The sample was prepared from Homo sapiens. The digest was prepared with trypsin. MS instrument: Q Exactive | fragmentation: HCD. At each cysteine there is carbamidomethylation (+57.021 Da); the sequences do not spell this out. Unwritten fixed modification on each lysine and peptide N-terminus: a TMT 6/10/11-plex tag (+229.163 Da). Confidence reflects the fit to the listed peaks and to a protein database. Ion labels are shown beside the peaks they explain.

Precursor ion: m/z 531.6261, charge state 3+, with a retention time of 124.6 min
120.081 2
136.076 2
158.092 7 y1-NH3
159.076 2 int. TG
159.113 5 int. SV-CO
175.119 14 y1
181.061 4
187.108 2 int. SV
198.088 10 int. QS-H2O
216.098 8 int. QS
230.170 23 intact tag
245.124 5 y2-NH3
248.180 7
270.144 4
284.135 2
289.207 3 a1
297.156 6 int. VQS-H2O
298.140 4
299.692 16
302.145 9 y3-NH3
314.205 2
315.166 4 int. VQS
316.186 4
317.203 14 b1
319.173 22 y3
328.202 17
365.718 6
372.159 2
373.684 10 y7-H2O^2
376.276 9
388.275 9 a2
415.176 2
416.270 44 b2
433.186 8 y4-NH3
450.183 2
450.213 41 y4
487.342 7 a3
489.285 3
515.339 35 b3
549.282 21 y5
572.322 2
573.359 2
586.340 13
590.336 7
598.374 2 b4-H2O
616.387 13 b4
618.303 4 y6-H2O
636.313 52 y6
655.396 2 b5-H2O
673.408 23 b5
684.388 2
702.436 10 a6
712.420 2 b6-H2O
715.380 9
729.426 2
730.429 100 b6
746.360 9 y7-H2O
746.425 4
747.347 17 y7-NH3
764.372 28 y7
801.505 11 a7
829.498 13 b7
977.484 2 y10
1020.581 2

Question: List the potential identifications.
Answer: SVVTGGVQSVMGSR
Conf.: 0.99